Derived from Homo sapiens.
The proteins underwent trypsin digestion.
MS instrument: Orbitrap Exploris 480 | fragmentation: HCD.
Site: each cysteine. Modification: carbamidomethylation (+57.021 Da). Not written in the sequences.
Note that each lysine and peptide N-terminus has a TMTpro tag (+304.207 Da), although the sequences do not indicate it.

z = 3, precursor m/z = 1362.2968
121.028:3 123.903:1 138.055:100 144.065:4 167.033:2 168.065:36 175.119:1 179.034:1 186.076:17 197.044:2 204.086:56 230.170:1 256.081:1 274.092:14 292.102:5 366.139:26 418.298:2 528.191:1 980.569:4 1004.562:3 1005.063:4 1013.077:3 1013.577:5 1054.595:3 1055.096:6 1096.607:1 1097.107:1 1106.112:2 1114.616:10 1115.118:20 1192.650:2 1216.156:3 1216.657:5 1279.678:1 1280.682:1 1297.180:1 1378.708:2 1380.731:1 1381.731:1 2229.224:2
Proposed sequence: LNLTSPDLFWLVFR, glycosylated (about 2060 Da of glycan, composition uncertain)
ID confidence: 90%
Precursor neutral mass: 4083.869 Da
Explained peaks:
- ox HexNAc fragment, 138.055
- ox HexNAc fragment, 144.065
- ox HexNAc-2H2O, 168.065
- y1, 175.119
- ox HexNAc-H2O, 186.076
- ox HexNAc, 204.086
- ox NeuAc-H2O, 274.092
- ox NeuAc, 292.102
- ox HexHexNAc, 366.139
- b1, 418.298
- ox Hex2HexNAc, 528.191
- y7, 980.569
- Y0++, 1013.077
- Y0++ iso1, 1013.577
- Y1++, 1114.616
- Y1++ iso1, 1115.118
- y9, 1192.650
- Y2++, 1216.156
- Y2++ iso1, 1216.657
- y10, 1279.678
- y10 iso1, 1280.682
- Y3++, 1297.180
- y11, 1380.731
- y11 iso1, 1381.731